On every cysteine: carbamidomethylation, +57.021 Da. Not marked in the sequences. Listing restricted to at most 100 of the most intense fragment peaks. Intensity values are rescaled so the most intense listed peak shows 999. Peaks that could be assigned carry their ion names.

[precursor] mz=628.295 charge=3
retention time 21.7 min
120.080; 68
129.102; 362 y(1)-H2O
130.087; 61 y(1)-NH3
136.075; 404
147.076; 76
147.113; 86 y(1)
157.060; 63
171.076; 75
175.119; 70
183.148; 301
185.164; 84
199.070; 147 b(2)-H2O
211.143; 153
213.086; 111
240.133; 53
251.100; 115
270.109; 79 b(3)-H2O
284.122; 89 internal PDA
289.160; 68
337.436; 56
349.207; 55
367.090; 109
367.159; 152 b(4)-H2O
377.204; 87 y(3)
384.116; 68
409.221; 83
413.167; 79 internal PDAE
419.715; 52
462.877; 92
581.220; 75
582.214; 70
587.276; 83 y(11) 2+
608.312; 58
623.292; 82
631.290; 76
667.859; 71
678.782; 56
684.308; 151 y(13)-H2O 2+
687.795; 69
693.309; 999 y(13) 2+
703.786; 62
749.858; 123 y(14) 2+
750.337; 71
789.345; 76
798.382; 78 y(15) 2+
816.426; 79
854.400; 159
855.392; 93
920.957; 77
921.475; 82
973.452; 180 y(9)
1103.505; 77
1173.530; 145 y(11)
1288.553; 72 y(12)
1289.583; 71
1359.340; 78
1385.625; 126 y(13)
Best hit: ESAPLPDAEGDSTVHTEK
Confidence in the match: very likely, 90%
Modified residues: none
Monoisotopic mass: 1881.8592 Da
Protein match: RNA-binding protein asd-2 (asd-2, G5EFF1)
Protein positions: 116-133
Species: Caenorhabditis elegans

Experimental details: Source species: Caenorhabditis elegans. Experimental condition: material: embryos; treatment: heat stress (26 °C); extract: GFP-Trap immunoprecipitation. The digesting enzyme was trypsin. Instrument: Orbitrap Exploris 480; fragmentation: HCD.